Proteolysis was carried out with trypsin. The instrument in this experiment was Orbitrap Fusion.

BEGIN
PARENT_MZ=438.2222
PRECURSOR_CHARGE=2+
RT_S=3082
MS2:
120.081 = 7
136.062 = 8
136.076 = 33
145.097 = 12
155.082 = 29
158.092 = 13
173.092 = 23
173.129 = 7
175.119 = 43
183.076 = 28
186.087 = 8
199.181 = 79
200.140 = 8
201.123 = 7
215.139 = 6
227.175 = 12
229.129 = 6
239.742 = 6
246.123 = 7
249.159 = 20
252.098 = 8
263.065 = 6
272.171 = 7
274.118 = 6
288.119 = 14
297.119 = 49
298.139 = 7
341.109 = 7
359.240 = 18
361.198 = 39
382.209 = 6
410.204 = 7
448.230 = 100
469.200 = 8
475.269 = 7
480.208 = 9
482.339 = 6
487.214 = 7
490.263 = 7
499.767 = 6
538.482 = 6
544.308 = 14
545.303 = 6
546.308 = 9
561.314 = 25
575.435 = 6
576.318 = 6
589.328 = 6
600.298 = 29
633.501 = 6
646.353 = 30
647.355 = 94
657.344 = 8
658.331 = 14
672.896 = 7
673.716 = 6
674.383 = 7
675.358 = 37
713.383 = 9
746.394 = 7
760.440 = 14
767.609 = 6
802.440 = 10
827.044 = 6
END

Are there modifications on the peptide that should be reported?
No reportable modification.

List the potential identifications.
EANLSWR, secure, 99%

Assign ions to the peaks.
y1-NH3 158.09, a2 173.09, y1 175.12, b2-H2O 183.08, b3-H2O 297.12, y2 361.20, b4-H2O 410.20, y3 448.23, y4 561.31, y5-H2O 657.34, y5-NH3 658.33, y5 675.36, y6 746.39

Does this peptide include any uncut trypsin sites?
No missed cleavages.

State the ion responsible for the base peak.
Peak at m/z 448.230, assigned y3: the last 3 residues (SWR), charge 1+.

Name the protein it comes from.
Eukaryotic translation initiation factor 3 subunit H (CHLRE_16g676314v5, A8JBC8), residues 167 to 173.

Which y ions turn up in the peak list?
y1, y2, y3, y4, y5 and y6.